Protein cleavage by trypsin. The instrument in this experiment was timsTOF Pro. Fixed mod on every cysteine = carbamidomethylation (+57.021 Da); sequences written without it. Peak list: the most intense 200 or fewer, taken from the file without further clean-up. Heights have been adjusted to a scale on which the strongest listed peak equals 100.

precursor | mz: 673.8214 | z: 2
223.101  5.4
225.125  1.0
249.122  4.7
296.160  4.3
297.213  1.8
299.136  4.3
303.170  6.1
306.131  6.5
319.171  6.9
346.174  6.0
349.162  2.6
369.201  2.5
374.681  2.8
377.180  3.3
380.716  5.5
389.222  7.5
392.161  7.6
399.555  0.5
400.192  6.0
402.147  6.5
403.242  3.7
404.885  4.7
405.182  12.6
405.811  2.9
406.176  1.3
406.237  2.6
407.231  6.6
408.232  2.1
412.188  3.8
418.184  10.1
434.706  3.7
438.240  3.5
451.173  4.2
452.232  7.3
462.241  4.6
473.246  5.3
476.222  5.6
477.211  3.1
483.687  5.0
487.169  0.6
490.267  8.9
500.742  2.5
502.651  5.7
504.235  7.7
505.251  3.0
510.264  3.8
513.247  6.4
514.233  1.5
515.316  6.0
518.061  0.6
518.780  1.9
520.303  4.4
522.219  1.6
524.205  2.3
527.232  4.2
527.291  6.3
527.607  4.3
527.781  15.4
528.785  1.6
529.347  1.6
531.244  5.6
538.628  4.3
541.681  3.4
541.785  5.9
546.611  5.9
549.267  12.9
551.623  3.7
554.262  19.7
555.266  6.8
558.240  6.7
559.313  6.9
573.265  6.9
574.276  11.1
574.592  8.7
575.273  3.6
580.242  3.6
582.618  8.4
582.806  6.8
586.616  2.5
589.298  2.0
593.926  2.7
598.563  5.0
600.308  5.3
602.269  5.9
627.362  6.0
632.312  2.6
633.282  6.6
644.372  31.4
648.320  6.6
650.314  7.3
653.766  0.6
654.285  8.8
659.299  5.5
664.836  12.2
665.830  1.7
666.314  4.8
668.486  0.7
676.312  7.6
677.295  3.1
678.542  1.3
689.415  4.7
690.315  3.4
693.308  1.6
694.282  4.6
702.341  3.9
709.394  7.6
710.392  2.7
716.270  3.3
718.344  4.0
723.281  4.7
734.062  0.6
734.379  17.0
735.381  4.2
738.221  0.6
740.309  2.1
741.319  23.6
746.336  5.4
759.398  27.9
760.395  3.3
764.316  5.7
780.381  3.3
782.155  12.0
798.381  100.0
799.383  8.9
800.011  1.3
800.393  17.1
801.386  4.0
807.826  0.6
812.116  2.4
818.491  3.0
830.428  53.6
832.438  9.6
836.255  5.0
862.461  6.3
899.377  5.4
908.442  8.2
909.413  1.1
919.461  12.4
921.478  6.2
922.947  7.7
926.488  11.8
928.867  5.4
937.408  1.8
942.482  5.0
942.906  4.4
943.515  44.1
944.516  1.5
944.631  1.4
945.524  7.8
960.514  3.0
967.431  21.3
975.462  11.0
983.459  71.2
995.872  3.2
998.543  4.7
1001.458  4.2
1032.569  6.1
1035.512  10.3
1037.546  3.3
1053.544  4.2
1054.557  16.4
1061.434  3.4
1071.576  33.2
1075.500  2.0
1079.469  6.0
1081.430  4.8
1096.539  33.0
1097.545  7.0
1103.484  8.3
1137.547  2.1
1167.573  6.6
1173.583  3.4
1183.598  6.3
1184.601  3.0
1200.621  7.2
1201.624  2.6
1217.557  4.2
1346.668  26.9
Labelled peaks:
| m/z | ion |
|---|---|
| 407.231 | y3 |
| 554.262 | y4 |
| 798.381 | y6 |
| 983.459 | y8 |
| 1096.539 | y9 |
| 1183.598 | y10 |
| 549.267 | b5 |
| 1103.484 | b9 |
| 490.267 | y4-CH4SO |
| 909.413 | y7-NH3 |
| 919.461 | y8-CH4SO |
| 346.174 | b3-H2O |
| 531.244 | b5-H2O |
| 392.161 | int(PFM(ox)) |
| 408.232 | y3 13C |
| 555.266 | y4 13C |
| 799.383 | y6 13C |
| 1097.545 | y9 13C |
| 1184.601 | y10 13C |
Potential peptides:
  YSIGQPFM(ox)YPK, probability 99%
Modifications: oxidation on M8; Molecular formula: C64H91N13O17S; Calculated monoisotopic mass: 1345.6377 Da; Explained intensity: 24%; Cleavages seen: 7 of 10; Measured neutral mass: 1345.628 Da